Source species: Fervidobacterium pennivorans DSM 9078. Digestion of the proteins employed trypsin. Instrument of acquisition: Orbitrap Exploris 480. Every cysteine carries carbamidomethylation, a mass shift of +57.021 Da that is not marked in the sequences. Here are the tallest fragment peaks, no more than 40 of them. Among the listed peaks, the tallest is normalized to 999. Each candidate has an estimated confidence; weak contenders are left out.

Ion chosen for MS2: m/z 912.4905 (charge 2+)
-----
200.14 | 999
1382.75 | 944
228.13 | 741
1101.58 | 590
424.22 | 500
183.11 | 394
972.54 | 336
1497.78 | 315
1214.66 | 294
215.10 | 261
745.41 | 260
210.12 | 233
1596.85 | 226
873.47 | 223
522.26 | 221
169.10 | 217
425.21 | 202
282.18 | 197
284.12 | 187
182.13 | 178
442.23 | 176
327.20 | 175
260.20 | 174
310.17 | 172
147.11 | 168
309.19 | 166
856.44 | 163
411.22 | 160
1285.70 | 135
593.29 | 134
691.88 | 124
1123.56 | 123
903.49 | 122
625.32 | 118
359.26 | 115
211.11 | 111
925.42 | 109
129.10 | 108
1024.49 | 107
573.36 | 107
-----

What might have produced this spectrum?
QVVDPAIEVQGDN(deam)VVIK, probability 0.95

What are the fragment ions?
a(2) at 200.14 | y(13) at 1382.75 | b(2) at 228.13 | y(10) at 1101.58 | b(4)-H2O at 424.22 | y(9) at 972.54 | y(14) at 1497.78 | y(11) at 1214.66 | internal VD at 215.10 | y(7) at 745.41 | b(2)-H2O at 210.12 | y(15) at 1596.85 | y(8) at 873.47 | b(5)-NH3 at 522.26 | internal PA at 169.10 | b(4)-NH3 at 425.21 | internal PAI at 282.18 | internal DPA at 284.12 | b(4) at 442.23 | b(3) at 327.20 | y(2) at 260.20 | b(3)-NH3 at 310.17 | y(1) at 147.11 | b(3)-H2O at 309.19 | y(8)-NH3 at 856.44 | internal VVDP at 411.22 | y(12) at 1285.70 | b(6)-NH3 at 593.29 | y(13)²⁺ at 691.88 | precursor-H2O²⁺ at 903.49 | y(3) at 359.26 | b(2)-NH3 at 211.11 | y(1)-H2O at 129.10 | y(5) at 573.36

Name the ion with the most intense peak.
m/z 200.14 is due to a(2), that is, the first 2 residues (QV), charge 1+, minus CO.